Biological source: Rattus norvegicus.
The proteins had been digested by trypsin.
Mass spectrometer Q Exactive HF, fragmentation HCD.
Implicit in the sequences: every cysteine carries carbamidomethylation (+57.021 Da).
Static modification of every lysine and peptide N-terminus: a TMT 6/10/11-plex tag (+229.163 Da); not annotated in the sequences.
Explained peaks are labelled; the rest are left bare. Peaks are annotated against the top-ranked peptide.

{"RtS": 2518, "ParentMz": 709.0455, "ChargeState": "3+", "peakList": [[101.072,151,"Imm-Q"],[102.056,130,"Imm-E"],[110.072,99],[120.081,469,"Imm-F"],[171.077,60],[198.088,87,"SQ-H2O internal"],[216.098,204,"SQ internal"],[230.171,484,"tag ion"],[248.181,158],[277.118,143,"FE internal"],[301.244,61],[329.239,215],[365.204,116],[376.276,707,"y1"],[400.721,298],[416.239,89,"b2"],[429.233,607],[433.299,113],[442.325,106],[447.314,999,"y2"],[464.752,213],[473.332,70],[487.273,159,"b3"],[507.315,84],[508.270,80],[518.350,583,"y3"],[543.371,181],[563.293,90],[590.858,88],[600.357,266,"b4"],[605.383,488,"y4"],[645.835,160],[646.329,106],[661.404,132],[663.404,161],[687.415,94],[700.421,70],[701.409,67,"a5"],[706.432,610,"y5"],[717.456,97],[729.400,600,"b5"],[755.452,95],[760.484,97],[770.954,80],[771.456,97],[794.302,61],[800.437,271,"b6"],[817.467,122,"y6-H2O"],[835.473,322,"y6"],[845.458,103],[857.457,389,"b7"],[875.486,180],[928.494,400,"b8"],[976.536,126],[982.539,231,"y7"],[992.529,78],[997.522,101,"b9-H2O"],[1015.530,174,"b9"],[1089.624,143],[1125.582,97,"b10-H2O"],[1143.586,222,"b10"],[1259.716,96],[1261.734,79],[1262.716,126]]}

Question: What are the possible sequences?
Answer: ADALQ(deam)AGASQFETSAAK
Match confidence: very high, 99%

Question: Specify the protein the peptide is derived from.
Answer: Vesicle-associated membrane protein 3 (Vamp3, P63025), residues 54 to 70 (other genes whose proteins hold it: 2).

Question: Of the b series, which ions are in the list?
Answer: b2, b3, b4, b5, b6, b7, b8, b9 and b10.

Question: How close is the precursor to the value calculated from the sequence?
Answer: From the calculated m/z, 709.0441, an error of +2.0 ppm follows.

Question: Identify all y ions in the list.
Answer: y1, y2, y3, y4, y5, y6 and y7.